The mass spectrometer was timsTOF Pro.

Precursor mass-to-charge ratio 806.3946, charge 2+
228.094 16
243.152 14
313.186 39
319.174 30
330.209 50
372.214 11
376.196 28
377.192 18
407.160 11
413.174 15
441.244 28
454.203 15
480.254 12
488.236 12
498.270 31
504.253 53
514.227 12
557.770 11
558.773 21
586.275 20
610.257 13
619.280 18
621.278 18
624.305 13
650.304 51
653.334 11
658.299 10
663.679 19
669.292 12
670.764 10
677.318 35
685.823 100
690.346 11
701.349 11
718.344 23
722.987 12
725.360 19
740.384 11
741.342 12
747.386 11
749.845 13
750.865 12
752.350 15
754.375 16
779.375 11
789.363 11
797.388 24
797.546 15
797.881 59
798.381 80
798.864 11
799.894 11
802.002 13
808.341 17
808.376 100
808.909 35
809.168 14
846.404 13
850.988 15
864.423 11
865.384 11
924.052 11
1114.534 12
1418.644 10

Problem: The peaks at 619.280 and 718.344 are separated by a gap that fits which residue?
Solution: Measured gap 99.064 versus residue mass 99.068: a match to valine (V).

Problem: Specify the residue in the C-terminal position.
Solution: Serine, S.

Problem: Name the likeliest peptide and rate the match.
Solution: IQAQGPGNQVDQGRGS
Assignment confidence: very high

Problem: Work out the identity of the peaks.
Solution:
* 313.186 = b3
* 319.174 = y3
* 376.196 = y4
* 441.244 = b4
* 480.254 = b5-H2O
* 498.270 = b5
* 504.253 = y5
* 557.770 = y11^2+
* 586.275 = y12^2+
* 619.280 = y6
* 650.304 = y13^2+
* 677.318 = y14-NH3^2+
* 685.823 = y14^2+
* 718.344 = y7
* 725.360 = b14^2+
* 741.342 = y15-NH3^2+
* 749.845 = y15^2+
* 797.388 = precursor-H2O^2+
* 797.881 = precursor-NH3^2+
* 798.381 = precursor-NH3^2+ M+1
* 846.404 = y8
* 1114.534 = y11

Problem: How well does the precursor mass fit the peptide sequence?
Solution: The calculated m/z is 806.3953, so the error is -0.9 ppm.

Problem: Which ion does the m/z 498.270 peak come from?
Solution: The peak at m/z 498.270 is b5: the first 5 residues (IQAQG), charge 1+.